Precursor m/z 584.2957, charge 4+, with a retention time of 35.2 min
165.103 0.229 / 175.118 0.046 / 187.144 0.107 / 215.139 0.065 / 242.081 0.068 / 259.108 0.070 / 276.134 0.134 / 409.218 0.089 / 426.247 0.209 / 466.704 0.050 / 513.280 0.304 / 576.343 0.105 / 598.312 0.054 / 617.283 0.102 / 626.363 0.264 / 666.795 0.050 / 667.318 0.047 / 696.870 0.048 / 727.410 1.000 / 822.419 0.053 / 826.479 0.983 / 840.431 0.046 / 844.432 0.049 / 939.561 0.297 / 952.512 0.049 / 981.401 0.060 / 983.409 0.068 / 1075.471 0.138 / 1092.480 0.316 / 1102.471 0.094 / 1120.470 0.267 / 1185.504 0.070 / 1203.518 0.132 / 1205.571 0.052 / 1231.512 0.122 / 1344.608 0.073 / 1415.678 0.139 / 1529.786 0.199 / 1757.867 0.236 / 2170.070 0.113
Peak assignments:
mz,ion
175.118,y1 +R
165.103,y3^2 +GP
426.247,y4 +P
513.280,y5 +S
626.363,y6 +I
727.410,y7 +T
826.479,y8 +V
939.561,y9 +L
696.870,y13^2
1529.786,y14 +H
822.419,y15^2 +N
1757.867,y16 +N
276.134,b2 +FQ
409.218,y4-NH3
2170.070,y20-NH3
259.108,b2-NH3
187.144,int. TI-CO
215.139,int. TI
Top hit: FQSTINNHDNSHLVTISPGPR
How sure: 0.99
Elemental formula: C100H156N32O33 | Calculated monoisotopic mass: 2333.1513 Da | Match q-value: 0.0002 | Species: Candida albicans | Neutral mass: 2333.154 Da | Order taken from the database: F1-Q2, S3-I5, D9-H12, G19-P20

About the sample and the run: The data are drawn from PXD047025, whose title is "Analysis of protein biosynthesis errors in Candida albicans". Organism(s): Candida albicans. Experimental condition: strain: T0; genotype: wild type; material: cells; medium: YPD; time: exponential phase (OD 1.0-1.5). For digestion, trypsin was used. Instrument: Q Exactive.